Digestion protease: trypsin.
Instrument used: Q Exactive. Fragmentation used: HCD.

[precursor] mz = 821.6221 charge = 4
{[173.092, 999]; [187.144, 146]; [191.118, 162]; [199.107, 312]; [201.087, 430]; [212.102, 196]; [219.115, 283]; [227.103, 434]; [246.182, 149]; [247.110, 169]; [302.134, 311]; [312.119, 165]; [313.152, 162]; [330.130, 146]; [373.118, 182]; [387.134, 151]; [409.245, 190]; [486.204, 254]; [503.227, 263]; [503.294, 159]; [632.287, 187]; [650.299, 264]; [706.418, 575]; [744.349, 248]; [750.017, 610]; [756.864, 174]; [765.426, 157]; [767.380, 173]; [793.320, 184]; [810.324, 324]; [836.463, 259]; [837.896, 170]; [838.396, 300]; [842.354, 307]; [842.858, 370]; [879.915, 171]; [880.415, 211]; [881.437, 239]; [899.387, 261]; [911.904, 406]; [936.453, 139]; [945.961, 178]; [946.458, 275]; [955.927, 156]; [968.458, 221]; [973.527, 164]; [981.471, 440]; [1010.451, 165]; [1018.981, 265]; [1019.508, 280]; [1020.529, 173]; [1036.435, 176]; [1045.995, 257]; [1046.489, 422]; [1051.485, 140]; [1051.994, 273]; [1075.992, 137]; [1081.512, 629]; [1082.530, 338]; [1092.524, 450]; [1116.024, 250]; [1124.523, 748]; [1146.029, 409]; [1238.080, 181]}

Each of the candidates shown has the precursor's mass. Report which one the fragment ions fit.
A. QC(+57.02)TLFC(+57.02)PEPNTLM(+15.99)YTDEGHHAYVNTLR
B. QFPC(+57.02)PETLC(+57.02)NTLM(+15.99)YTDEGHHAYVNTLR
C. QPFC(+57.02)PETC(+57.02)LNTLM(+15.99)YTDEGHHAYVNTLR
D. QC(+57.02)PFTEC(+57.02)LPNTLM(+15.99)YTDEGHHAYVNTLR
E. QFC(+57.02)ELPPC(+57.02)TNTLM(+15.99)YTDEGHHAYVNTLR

QC(+57.02)TLFC(+57.02)PEPNTLM(+15.99)YTDEGHHAYVNTLR, labeled A. Count the b and y ions that match: 16 for A, 10 for B, 10 for C, 13 for D and 10 for E.

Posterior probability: 0.99
Ion assignments:
ion	m/z
PNT internal	313.15
b3-NH3+	373.12
C(+57.02)PE internal	387.13
b4-NH3+	486.20
b4+	503.23
y4+	503.29
b5-H2O+	632.29
b5+	650.30
y19+++	750.02
y13++	756.86
y6+	765.43
b6+	810.32
y7+	836.46
y14++	838.40
y15-CH4SO++	879.92
y15-CH4SO++ M+1	880.42
y15++	911.90
y16-CH4SO++	936.45
y16++	968.46
y8+	973.53
y17-NH3++	1010.45
y17++	1018.98
b8+	1036.44
y18++	1075.99
y19-CH4SO++	1092.52
y19-NH3++	1116.02
y19++	1124.52